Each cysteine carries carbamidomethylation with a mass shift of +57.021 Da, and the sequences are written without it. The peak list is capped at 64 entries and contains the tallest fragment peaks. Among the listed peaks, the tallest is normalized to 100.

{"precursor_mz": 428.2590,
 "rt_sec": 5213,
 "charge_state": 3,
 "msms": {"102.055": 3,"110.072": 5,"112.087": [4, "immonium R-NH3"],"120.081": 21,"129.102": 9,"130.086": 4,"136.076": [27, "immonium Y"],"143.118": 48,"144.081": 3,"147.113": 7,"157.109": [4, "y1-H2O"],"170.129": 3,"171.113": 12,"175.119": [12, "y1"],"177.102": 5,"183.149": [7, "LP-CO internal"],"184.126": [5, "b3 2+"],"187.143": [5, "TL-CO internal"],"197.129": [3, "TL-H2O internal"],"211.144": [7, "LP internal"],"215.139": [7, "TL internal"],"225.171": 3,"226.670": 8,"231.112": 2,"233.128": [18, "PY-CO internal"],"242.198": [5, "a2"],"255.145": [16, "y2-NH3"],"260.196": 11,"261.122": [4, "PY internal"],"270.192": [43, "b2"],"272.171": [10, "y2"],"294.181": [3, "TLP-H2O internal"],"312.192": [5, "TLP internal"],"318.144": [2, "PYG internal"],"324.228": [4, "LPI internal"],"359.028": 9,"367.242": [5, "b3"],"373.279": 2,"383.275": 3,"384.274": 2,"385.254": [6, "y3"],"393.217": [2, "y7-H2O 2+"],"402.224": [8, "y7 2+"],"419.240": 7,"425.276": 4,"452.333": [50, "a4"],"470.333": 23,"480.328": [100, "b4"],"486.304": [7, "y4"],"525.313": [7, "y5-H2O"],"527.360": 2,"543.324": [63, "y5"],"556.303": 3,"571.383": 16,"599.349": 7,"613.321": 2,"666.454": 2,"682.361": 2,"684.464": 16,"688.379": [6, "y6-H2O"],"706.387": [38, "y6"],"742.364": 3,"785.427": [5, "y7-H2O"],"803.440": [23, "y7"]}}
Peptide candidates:
1. RLPIPYGTLPR - very strong
Mods: none
Elemental formula: C60H99N17O14
Calculated mass: 1281.7557 Da
Matched intensity: 67%
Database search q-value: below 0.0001
Observed mass: 1281.755 Da
Order taken from the database: R1-L2
Looks chimeric with: GLITPIIK (2+), giving y1 147.113, b2 171.113, y2 260.196, y3 373.279, y4 470.333, y5 571.383, y6 684.464

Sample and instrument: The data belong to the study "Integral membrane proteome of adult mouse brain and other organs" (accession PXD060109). The biological material was derived from Mus musculus. Recorded for this sample: genotype: wild type; material: bladder; extract: integral membrane fraction (carbonate-extracted); time: adult. Digestion enzyme: trypsin.